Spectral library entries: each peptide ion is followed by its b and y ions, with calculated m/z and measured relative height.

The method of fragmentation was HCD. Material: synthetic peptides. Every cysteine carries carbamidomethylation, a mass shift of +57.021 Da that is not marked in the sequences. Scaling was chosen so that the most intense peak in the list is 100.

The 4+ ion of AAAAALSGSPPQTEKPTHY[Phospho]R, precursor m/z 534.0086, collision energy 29
143.081[24.0] "b2"
214.119[29.0] "b3"
285.156[18.0] "b4"
356.193[13.0] "b5"
377.158[3.0] "y5^2+"
446.206[10.0] "y10^3+"
469.277[6.0] "b6"
478.557[100.0] "y11^3+"
507.568[4.0] "y12^3+"
555.208[1.0] "y3"
555.586[3.0] "y14^3+"
556.250[7.0] "y8^2+"
593.280[3.0] "y15^3+"
620.280[4.0] "y9^2+"
668.806[60.0] "y10^2+"
717.332[96.0] "y11^2+"
753.308[12.0] "y5"
760.848[9.0] "y12^2+"
789.359[25.0] "y13^2+"
832.875[58.0] "y14^2+"
881.403[5.0] "y6"
889.417[5.0] "y15^2+"
1111.493[4.0] "y8"
1336.604[2.0] "y10"

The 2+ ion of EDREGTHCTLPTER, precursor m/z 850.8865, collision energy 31
175.119[29.0] "y1"
401.178[6.0] "b3"
502.262[18.0] "y4"
530.221[5.0] "b4"
543.717[2.0] "b9^2+"
586.280[3.0] "y10^2+"
600.259[3.0] "b10^2+"
615.346[5.0] "y5"
688.290[2.0] "b6"
716.394[3.0] "y6"
728.852[100.0] "y12^2+"
763.831[2.0] "b13^2+"
786.365[51.0] "y13^2+"
825.349[5.0] "b7"
876.424[5.0] "y7"
1013.483[7.0] "y8"
1086.427[4.0] "b9"
1171.552[16.0] "y10"
1199.511[14.0] "b10"
1300.595[6.0] "y11"
1526.654[16.0] "b13"

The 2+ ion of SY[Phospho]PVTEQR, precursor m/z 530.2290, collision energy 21
175.119[2.0] "y1"
303.178[4.0] "y2"
331.069[84.0] "b2"
365.198[37.0] "y6^2+"
428.122[1.0] "b3"
432.220[4.0] "y3"
486.713[4.0] "y7^2+"
527.190[9.0] "b4"
533.268[16.0] "y4"
628.238[2.0] "b5"
632.336[3.0] "y5"
729.389[100.0] "y6"
757.280[2.0] "b6"

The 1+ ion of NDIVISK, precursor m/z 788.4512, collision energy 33
147.113[5.0] "y1"
230.077[35.0] "b2"
234.145[18.0] "y2"
343.161[100.0] "b3"
347.229[23.0] "y3"
442.230[40.0] "b4"
446.297[14.0] "y4"
555.314[3.0] "b5"
559.381[6.0] "y5"
642.346[1.0] "b6"

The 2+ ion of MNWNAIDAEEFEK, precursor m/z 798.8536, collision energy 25
147.113[9.0] "y1"
246.091[66.0] "b2"
276.155[7.0] "y2"
423.224[15.0] "y3"
432.170[23.0] "b3"
546.213[14.0] "b4"
552.266[13.0] "y4"
617.250[35.0] "b5"
676.312[22.0] "y11^2+"
681.309[15.0] "y5"
730.334[10.0] "b6"
733.333[6.0] "y12^2+"
752.346[26.0] "y6"
845.361[2.0] "b7"
867.373[100.0] "y7"
980.457[86.0] "y8"
1051.494[62.0] "y9"
1165.537[72.0] "y10"
1174.483[2.0] "b10"
1321.552[2.0] "b11"
1351.616[48.0] "y11"
1450.594[2.0] "b12"
1465.659[5.0] "y12"

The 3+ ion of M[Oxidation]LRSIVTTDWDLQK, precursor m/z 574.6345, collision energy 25
147.113[46.1] "y1"
309.176[15.4] "b5^2+"
358.710[15.4] "b6^2+"
388.255[7.7] "y3"
409.234[23.1] "b7^2+"
453.222[15.4] "y7^2+"
503.282[23.1] "y4"
503.746[7.7] "y8^2+"
617.344[100.0] "b5"
653.338[15.4] "y11^2+"
689.362[53.9] "y5"
716.412[84.6] "b6"
804.389[69.2] "y6"
817.460[15.4] "b7"
905.436[53.9] "y7"
1006.484[53.9] "y8"
1033.535[7.7] "b9"

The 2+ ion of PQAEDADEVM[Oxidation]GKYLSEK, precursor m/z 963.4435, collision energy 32
147.113[5.0] "y1"
226.119[100.0] "b2"
276.155[4.0] "y2"
297.156[45.0] "b3"
363.187[44.0] "y3"
426.198[35.0] "b4"
476.271[26.0] "y4"
541.225[39.0] "b5"
612.262[6.0] "b6"
639.335[36.0] "y5"
725.811[4.0] "b13^2+"
727.289[37.0] "b7"
750.848[5.0] "y13^2+"
824.451[32.0] "y7"
850.888[21.0] "y15^2+"
856.332[15.0] "b8"
890.391[7.0] "b16^2+"
914.917[12.0] "y16^2+"
955.400[19.0] "b9"
971.487[23.0] "y8"
1070.555[18.0] "y9"
1102.436[4.0] "b10"
1199.598[13.0] "y10"
1287.552[7.0] "b12"
1314.625[12.0] "y11"
1385.662[18.0] "y12"
1500.689[14.0] "y13"

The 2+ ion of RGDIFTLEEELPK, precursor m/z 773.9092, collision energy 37
147.113[24.0] "y1"
244.166[100.0] "y2"
329.157[15.0] "b3"
345.682[2.0] "b6^2+"
357.250[8.0] "y3"
442.241[3.0] "b4"
466.745[2.0] "b8^2+"
486.292[2.0] "y4"
589.309[7.0] "b5"
690.357[14.0] "b6"
803.441[19.0] "b7"
932.484[26.0] "b8"
1061.526[28.0] "b9"
1105.578[3.0] "y9"
1190.569[77.0] "b10"
1303.653[20.0] "b11"

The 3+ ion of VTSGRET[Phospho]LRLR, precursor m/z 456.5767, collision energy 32
175.119[40.0] "y1"
201.123[37.0] "b2"
222.656[4.0] "y3^2+"
279.198[75.0] "y4^2+"
288.203[26.0] "y2"
501.278[3.0] "b5"
540.787[9.0] "y8^2+"
584.303[88.0] "y9^2+"
597.306[4.0] "b10^2+"
630.321[9.0] "b6"
634.827[100.0] "y10^2+"